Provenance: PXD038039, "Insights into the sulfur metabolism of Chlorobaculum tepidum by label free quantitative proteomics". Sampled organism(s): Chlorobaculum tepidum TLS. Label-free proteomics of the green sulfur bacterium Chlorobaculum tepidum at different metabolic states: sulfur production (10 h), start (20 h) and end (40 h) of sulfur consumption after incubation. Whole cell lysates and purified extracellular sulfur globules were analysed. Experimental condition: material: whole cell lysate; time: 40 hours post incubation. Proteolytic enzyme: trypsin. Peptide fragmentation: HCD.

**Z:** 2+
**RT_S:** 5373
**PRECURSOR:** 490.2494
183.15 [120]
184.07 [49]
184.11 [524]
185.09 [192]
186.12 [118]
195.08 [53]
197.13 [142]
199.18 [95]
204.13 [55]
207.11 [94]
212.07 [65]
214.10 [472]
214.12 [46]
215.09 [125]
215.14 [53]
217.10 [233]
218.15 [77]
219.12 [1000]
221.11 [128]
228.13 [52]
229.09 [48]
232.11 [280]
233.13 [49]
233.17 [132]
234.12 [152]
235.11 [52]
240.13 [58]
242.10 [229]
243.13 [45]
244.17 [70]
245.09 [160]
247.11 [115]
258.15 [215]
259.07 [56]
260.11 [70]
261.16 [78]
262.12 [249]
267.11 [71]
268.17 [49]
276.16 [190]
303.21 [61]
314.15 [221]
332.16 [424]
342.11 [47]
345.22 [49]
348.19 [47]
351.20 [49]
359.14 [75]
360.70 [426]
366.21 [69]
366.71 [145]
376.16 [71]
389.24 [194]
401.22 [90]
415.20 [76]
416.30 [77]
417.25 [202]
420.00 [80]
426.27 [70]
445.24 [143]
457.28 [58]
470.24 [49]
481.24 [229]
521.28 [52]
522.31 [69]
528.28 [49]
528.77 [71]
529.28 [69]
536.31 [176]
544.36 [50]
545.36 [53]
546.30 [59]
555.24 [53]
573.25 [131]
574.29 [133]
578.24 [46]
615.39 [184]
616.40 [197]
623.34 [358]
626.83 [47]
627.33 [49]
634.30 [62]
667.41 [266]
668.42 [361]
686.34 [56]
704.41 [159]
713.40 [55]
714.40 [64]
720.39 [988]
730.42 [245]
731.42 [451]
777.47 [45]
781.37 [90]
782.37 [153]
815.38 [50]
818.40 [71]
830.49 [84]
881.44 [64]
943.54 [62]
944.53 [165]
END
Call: QMPSFIEK
P(correct): 99%
Molecular formula: C44H70N10O13S
Calculated mass: 978.4845 Da
Error: -0.2 ppm
Intensity explained: 32%
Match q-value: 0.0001
Organism: Chlorobaculum tepidum
Neutral mass: 978.484 Da
Order not fixed by the main ion series: Q1-M2, E7-K8
Ion assignments: 232.11: a(2), 242.10: b(2)-H2O, 258.15: y(2)-H2O, 260.11: b(2), 276.16: y(2), 314.15: PSF-H2O internal, 332.16: PSF internal, 348.19: SFI internal, 360.70: y(6)++, 389.24: y(3), 445.24: PSFI internal, 481.24: precursor-H2O++, 536.31: y(4), 573.25: b(5)-H2O, 574.29: PSFIE internal, 623.34: y(5), 686.34: b(6)-H2O, 720.39: y(6), 815.38: b(7)-H2O